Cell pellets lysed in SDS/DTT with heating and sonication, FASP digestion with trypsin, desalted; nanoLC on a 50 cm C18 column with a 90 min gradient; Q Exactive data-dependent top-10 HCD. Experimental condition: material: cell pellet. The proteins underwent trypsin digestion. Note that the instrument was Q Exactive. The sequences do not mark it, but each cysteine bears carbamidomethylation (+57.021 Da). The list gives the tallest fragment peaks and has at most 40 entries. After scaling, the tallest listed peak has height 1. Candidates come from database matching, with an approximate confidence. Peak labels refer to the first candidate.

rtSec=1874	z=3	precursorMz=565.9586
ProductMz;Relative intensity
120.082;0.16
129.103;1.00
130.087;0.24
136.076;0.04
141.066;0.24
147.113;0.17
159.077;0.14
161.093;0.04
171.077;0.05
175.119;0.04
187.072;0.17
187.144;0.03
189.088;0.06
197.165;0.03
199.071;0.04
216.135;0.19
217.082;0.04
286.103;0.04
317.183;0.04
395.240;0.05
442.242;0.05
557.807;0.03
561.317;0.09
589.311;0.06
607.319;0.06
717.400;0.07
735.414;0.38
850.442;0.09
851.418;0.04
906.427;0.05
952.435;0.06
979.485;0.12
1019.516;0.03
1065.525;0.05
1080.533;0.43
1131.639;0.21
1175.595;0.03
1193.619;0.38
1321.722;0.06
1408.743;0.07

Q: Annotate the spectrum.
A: 129.103 is y1-H2O; 1080.533 is y9; 1193.619 is y10; 735.414 is y6; 130.087 is y1-NH3; 216.135 is internal SK; 187.072 is b2; 147.113 is y1; 120.082 is imm F; 159.077 is a2; 979.485 is y8; 850.442 is y7; 717.400 is y6-H2O; 1408.743 is y12; 1321.722 is y11; 189.088 is internal TS; 171.077 is internal TS-H2O; 442.242 is internal ERVG; 161.093 is internal TS-CO; 199.071 is internal DT-H2O; 317.183 is internal TSK; 217.082 is internal DT; 1175.595 is y10-H2O

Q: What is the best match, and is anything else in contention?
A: ADTSKLTEDERVGFK (0.99)

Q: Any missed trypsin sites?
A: 2: after K5 and R11.

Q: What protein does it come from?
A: Chaperonin GroEL (groL, A0A0B7GQ81, Treponema phagedenis), residues 428 to 442.